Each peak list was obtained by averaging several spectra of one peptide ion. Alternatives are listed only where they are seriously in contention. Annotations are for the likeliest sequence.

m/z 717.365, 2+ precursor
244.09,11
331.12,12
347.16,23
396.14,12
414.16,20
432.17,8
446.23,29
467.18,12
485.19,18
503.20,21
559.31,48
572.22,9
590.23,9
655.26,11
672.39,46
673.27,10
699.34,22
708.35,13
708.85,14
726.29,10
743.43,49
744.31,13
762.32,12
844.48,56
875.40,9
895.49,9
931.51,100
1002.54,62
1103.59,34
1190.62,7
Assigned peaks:
m/z 244.09: b3
m/z 331.12: b4
m/z 347.16: y3
m/z 414.16: b5-H2O
m/z 432.17: b5
m/z 446.23: y4
m/z 485.19: b6-H2O
m/z 503.20: b6
m/z 559.31: y5
m/z 572.22: b7-H2O
m/z 590.23: b7
m/z 672.39: y6
m/z 673.27: b8-H2O
m/z 708.35: precursor-H2O²⁺
m/z 708.85: precursor-NH3²⁺
m/z 743.43: y7
m/z 744.31: b9-H2O
m/z 762.32: b9
m/z 844.48: y8
m/z 875.40: b10
m/z 931.51: y9
m/z 1002.54: y10
m/z 1103.59: y11
m/z 1190.62: y12
Shortlist:
1. DAGSTASTAIIVGDR: 0.99
Theoretical neutral mass: 1432.7158 Da

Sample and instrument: The sample under study is from Zea mays. The spectra were recorded with CID fragmentation.